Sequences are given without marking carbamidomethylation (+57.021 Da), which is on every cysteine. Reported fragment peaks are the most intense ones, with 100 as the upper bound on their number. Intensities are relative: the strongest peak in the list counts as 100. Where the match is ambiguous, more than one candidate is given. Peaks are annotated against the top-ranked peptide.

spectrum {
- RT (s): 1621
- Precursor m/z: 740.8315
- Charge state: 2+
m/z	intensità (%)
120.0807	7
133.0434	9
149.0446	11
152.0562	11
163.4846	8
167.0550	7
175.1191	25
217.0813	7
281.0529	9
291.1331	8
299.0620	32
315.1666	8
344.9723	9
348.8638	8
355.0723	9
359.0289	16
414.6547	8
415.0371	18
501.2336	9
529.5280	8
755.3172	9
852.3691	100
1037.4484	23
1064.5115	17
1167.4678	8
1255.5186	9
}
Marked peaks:
ion	m/z
y1 +R	175.1191
y6	755.3172
y7 +P	852.3691
y9 +GQ	1037.4484
b4	315.1666
b6 +EG	501.2336
int. SE	217.0813
Imm-F	120.0807
Imm-C(cam)	133.0434
Suggested sequence: AGVSEGQPGTFCDR
Probability correct: 90%
Monoisotopic mass: 1479.6412 Da | Mass error: +4.9 ppm | Observed mass: 1479.648 Da

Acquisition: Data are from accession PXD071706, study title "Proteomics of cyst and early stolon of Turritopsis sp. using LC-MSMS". Recorded for this sample: organism: Turritopsis sp; material: early stolon; treatment: mechanical injury. Proteins were proteolysed with trypsin. Instrument: LTQ Orbitrap (fragmentation by HCD).